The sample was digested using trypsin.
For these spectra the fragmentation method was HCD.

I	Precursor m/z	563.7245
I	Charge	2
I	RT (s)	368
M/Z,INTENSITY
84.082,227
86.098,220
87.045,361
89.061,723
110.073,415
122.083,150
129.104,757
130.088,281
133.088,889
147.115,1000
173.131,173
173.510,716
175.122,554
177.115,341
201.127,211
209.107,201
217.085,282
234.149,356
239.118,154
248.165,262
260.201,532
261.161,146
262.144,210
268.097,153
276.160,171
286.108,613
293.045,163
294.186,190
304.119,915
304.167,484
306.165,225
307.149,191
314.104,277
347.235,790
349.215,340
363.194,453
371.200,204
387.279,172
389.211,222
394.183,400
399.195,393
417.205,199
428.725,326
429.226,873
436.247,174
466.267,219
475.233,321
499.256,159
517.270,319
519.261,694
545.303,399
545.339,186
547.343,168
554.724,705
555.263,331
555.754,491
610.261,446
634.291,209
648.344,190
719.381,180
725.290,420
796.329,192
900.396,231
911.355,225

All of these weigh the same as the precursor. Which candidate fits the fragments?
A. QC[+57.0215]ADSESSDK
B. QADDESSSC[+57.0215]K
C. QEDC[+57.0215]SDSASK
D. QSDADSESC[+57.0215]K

D. b and y ions matched: 2 for A, 3 for B, 2 for C and 7 for D.

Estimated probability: 99%
Fragment matches:
147.115  y1
307.149  y2
394.183  y3
610.261  y5
725.290  y6
796.329  y7
911.355  y8
129.104  y1-H2O
130.088  y1-NH3
314.104  b3-NH3
554.724  precursor-H2O++
84.082  immonium K-NH3